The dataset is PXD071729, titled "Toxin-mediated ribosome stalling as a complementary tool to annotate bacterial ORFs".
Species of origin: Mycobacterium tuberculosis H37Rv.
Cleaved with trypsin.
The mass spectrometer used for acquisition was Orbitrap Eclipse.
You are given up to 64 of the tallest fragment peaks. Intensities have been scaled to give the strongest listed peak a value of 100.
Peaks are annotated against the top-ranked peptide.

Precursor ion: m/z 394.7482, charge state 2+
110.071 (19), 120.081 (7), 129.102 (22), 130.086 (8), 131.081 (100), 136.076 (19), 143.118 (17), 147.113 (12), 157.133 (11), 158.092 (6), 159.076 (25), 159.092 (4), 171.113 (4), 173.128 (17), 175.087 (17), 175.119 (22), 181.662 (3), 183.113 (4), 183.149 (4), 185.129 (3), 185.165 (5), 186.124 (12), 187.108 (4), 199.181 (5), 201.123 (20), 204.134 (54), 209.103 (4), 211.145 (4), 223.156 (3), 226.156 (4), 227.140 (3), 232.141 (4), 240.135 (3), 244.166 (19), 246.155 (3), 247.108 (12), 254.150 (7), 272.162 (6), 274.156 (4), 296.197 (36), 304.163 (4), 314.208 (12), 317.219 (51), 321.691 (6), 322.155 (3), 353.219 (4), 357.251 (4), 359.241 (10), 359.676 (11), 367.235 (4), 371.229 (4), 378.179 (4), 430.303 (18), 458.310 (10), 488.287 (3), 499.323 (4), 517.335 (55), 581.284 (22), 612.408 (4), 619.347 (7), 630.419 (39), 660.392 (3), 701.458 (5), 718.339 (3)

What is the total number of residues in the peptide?
Peptide length = 8 residues.

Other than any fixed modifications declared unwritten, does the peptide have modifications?
No, nothing to report.

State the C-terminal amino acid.
K, that is, lysine.

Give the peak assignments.
147.113 y(1)
204.134 y(2)
317.219 y(3)
430.303 y(4)
517.335 y(5)
630.419 y(6)
701.458 y(7)
159.076 b(2)
272.162 b(3)
129.102 y(1)-H2O
130.086 y(1)-NH3
186.124 y(2)-H2O
187.108 y(2)-NH3
499.323 y(5)-H2O
612.408 y(6)-H2O
254.150 b(3)-H2O
131.081 a(2)
244.166 a(3)
143.118 LG-CO internal
157.133 AL-CO internal
171.113 LG internal
173.128 LS-CO internal
183.113 LS-H2O internal
185.129 AL internal
201.123 LS internal
296.197 LSL-H2O internal
314.208 LSL internal
371.229 SLLG internal

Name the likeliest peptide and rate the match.
SALSLLGK [very strong, 99%]

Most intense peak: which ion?
The ion observed at m/z 131.081 is a(2). It represents the first 2 residues (SA), charge 1+, minus CO.

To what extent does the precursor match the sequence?
Calculation gives m/z 394.7475, hence an error of +1.9 ppm.

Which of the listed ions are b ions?
b2 and b3.